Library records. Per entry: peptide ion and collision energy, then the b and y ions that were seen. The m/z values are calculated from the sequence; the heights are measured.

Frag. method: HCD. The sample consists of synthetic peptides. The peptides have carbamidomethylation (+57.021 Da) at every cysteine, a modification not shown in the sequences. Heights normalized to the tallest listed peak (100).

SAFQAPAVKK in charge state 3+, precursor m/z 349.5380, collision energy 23
peak 147.113 / 10 y1
peak 159.076 / 49 b2
peak 271.687 / 29 y5^2+
peak 275.208 / 15 y2
peak 306.145 / 8 b3
peak 307.205 / 20 y6^2+
peak 371.235 / 14 y7^2+
peak 374.276 / 10 y3
peak 434.203 / 12 b4
peak 444.769 / 93 y8^2+
peak 480.287 / 15 y9^2+
peak 505.241 / 4 b5
peak 542.366 / 84 y5
peak 613.403 / 100 y6
peak 741.462 / 17 y7

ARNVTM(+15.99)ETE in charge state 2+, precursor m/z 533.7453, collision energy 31
peak 148.060 / 82 y1
peak 228.146 / 10 b2
peak 249.108 / 84 y2
peak 342.188 / 9 b3
peak 345.174 / 16 b6^2+
peak 409.695 / 28 b7^2+
peak 441.257 / 43 b4
peak 460.219 / 35 b8^2+
peak 542.305 / 61 b5
peak 689.340 / 76 b6
peak 818.383 / 100 b7
peak 919.430 / 37 b8

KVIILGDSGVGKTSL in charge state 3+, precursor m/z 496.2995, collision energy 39
peak 132.102 / 12 y1
peak 219.134 / 10 y2
peak 228.171 / 9 b2
peak 302.687 / 4 y6^2+
peak 312.726 / 1 b6^2+
peak 320.182 / 12 y3
peak 341.255 / 24 b3
peak 448.277 / 11 y4
peak 454.339 / 55 b4
peak 505.298 / 100 y5
peak 567.423 / 21 b5
peak 604.366 / 14 y6
peak 624.444 / 10 b6
peak 661.388 / 14 y7
peak 739.471 / 18 b7
peak 748.420 / 5 y8
peak 883.525 / 10 b9
peak 920.468 / 2 y10

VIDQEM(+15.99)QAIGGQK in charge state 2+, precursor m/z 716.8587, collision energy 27
peak 147.113 / 13 y1
peak 213.160 / 58 b2
peak 275.171 / 5 y2
peak 328.187 / 17 b3
peak 332.193 / 15 y3
peak 389.214 / 100 y4
peak 456.245 / 7 b4
peak 489.240 / 2 y9^2+
peak 502.298 / 27 y5
peak 553.269 / 9 y10^2+
peak 573.336 / 21 y6
peak 585.288 / 8 b5
peak 610.782 / 22 y11^2+
peak 667.324 / 10 y12^2+
peak 701.394 / 15 y7
peak 732.323 / 3 b6
peak 848.429 / 20 y8
peak 860.382 / 3 b7
peak 931.419 / 7 b8
peak 977.472 / 20 y9
peak 1044.503 / 4 b9
peak 1105.531 / 8 y10
peak 1158.546 / 2 b11
peak 1220.558 / 40 y11

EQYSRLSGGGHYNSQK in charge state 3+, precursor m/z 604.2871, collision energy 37
peak 147.113 / 60 y1
peak 258.108 / 33 b2
peak 275.171 / 13 y2
peak 362.203 / 34 y3
peak 388.688 / 25 y6^2+
peak 389.198 / 8 b6^2+
peak 417.199 / 4 y7^2+
peak 445.709 / 7 y8^2+
peak 474.220 / 4 y9^2+
peak 476.246 / 42 y4
peak 517.736 / 10 y10^2+
peak 518.246 / 7 b10^2+
peak 574.278 / 9 y11^2+
peak 586.776 / 23 b11^2+
peak 639.310 / 69 y5
peak 664.305 / 9 b5
peak 668.307 / 7 b12^2+
peak 695.845 / 49 y13^2+
peak 725.329 / 16 b13^2+
peak 768.845 / 46 b14^2+
peak 776.369 / 11 y6
peak 777.389 / 100 b6
peak 833.390 / 25 y7
peak 841.406 / 8 y15^2+
peak 864.421 / 5 b7
peak 890.411 / 12 y8
peak 947.433 / 10 y9
peak 978.464 / 7 b9
peak 1034.465 / 11 y10
peak 1035.485 / 46 b10
peak 1172.544 / 8 b11

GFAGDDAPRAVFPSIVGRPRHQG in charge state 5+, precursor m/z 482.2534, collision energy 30
peak 204.098 / 2 y2
peak 205.097 / 30 b2
peak 276.134 / 4 b3
peak 341.157 / 4 y3
peak 401.895 / 18 y11^3+
peak 404.220 / 4 y7^2+
peak 450.918 / 3 y12^3+
peak 453.754 / 16 y8^2+
peak 510.297 / 21 y9^2+
peak 553.812 / 35 y10^2+
peak 592.004 / 26 y16^3+
peak 594.311 / 9 y5
peak 602.339 / 91 y11^2+
peak 615.683 / 35 y17^3+
peak 654.026 / 47 y18^3+
peak 675.873 / 10 y12^2+
peak 692.368 / 42 y19^3+
peak 711.375 / 100 y20^3+

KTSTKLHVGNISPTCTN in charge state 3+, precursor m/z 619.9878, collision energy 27
peak 133.061 / 77 y1
peak 234.108 / 64 y2
peak 394.139 / 14 y3
peak 448.272 / 9 b8^2+
peak 533.804 / 5 b10^2+
peak 590.346 / 23 b11^2+
peak 592.240 / 14 y5
peak 633.862 / 100 b12^2+
peak 682.388 / 9 b13^2+
peak 732.912 / 77 b14^2+
peak 812.927 / 64 b15^2+
peak 863.451 / 50 b16^2+
peak 865.431 / 5 y16^2+

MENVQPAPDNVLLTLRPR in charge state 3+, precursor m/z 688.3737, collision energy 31
peak 175.119 / 1 y1
peak 261.090 / 10 b2
peak 272.172 / 2 y2
peak 375.133 / 18 b3
peak 474.202 / 7 b4
peak 541.357 / 11 y4
peak 602.260 / 1 b5
peak 647.385 / 14 y11^2+
peak 682.904 / 6 y12^2+
peak 731.430 / 100 y13^2+
peak 795.460 / 11 y14^2+
peak 844.994 / 6 y15^2+
peak 868.573 / 1 y7
peak 902.015 / 7 y16^2+
peak 966.537 / 1 y17^2+
peak 1293.764 / 1 y11

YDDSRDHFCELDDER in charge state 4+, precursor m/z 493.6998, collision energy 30
peak 175.119 / 21 y1
peak 210.098 / 1 y3^2+
peak 279.098 / 7 b2
peak 304.162 / 100 y2
peak 394.124 / 6 b3
peak 399.486 / 1 b9^3+
peak 419.188 / 37 y3
peak 442.500 / 1 b10^3+
peak 445.175 / 15 b7^2+
peak 468.690 / 2 y7^2+
peak 518.710 / 14 b8^2+
peak 526.892 / 12 y12^3+
peak 534.215 / 83 y4
peak 565.234 / 4 y13^3+
peak 598.725 / 32 b9^2+
peak 603.576 / 30 y14^3+
peak 647.299 / 24 y5
peak 663.246 / 50 b10^2+
peak 719.788 / 4 b11^2+
peak 752.285 / 5 b6
peak 776.342 / 15 y6
peak 889.344 / 10 b7
peak 936.373 / 10 y7
peak 1036.412 / 4 b8
peak 1083.441 / 2 y8